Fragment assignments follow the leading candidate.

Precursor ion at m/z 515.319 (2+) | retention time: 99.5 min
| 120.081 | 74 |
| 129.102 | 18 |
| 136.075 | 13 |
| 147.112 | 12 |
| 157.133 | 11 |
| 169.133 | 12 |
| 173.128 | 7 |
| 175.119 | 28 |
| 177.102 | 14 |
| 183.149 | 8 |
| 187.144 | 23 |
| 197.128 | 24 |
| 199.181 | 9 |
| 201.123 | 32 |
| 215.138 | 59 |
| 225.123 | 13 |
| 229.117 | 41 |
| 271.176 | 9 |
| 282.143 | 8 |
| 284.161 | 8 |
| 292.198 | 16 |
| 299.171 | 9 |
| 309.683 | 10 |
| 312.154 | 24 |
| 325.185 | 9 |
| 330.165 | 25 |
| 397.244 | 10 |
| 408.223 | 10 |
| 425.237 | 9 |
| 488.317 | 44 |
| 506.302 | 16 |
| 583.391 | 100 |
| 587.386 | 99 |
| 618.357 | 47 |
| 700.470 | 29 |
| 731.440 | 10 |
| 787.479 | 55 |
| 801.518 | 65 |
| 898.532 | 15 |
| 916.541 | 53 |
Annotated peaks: 175.119: y1 +R, 488.317: y4 +SIL, 587.386: y5 +V, 700.470: y6 +I, 801.518: y7 +T, 916.541: y8 +D, 229.117: b2 +ID, 330.165: b3 +T, 271.176: y2-17, 898.532: y8-18, 312.154: b3-18, 425.237: b4-18, 201.123: a2, 187.144: internal-TI-28, 197.128: internal-TI-18, 215.138: internal-TI
Match: IDTIVSILR, probability 0.99
PTMs: none | Molecular formula: C46H84N12O14 | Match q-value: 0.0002 | Residues the ladder does not order: S6-L8

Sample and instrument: enzyme=trypsin. Fragmentation = HCD.